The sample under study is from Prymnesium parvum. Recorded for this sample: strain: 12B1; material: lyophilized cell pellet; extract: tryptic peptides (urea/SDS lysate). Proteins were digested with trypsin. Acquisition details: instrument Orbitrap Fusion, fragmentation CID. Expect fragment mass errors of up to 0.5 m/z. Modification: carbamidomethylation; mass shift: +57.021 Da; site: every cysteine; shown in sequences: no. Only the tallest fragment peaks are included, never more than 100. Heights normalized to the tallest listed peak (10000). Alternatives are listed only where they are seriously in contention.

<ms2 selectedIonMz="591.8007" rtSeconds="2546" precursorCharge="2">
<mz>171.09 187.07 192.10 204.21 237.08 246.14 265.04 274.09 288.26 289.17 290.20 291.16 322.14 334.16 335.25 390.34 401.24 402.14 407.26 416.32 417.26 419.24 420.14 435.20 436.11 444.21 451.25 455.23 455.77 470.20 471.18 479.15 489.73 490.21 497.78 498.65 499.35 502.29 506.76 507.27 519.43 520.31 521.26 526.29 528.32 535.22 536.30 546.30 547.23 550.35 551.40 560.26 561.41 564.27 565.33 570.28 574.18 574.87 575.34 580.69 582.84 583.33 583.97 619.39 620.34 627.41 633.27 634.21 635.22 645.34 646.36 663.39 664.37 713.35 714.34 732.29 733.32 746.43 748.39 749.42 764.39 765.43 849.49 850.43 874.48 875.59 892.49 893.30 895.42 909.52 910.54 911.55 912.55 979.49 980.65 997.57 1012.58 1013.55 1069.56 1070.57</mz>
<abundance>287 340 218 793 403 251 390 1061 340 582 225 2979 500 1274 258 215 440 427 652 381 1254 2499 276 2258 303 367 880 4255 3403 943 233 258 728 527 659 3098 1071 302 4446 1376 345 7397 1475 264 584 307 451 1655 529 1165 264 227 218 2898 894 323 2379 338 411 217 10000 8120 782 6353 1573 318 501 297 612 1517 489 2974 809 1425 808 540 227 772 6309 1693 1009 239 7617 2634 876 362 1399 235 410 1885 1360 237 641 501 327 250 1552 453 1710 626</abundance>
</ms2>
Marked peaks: y(2) +GK = 204.21 | y(3) +S = 291.16 | y(4) +Q = 419.24 | y(5) +T = 520.31 | y(6) +V = 619.39 | y(7) +E = 748.39 | y(8) +T = 849.49 | y(9) +Y = 1012.58 | y(9) 2+ = 506.76 | y(10) +G = 1069.56 | b(2) +LG = 171.09 | b(3) +Y = 334.16 | b(4) +T = 435.20 | b(5) +E = 564.27 | b(6) +V = 663.39 | b(7) +T = 764.39 | b(8) +Q = 892.49 | b(9) +S = 979.49 | y(3)-NH3 = 274.09 | y(4)-H2O = 401.24 | y(5)-H2O = 502.29 | b(4)-H2O = 417.26 | b(5)-H2O = 546.30 | b(6)-H2O = 645.34 | b(7)-H2O = 746.43 | b(8)-H2O = 874.48 | a(4) = 407.26 | a(5) = 536.30 | p-H2O 2+ = 582.84 | y(4) M+1 = 420.14 | b(4) M+1 = 436.11 | y(5) M+1 = 521.26 | b(5)-H2O M+1 = 547.23 | b(5) M+1 = 565.33 | y(6) M+1 = 620.34 | b(6)-H2O M+1 = 646.36 | b(6) M+1 = 664.37 | y(7) M+1 = 749.42 | b(7) M+1 = 765.43 | y(8) M+1 = 850.43 | b(8) M+1 = 893.30 | b(9) M+1 = 980.65 | y(9) M+1 = 1013.55 | y(10) M+1 = 1070.57
Peptide candidates: {"LGYTEVTQSGK": "99%"}
Chemical formula: C51H83N13O19
Precursor error: -5.0 ppm
Intensity explained: 64%
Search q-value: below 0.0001
Source protein: Distal membrane arm assembly complex 2-like protein (AB1Y20_000306, A0AB34K5Y9)
Protein positions: 270-280
Order not shown by the fragments: G10-K11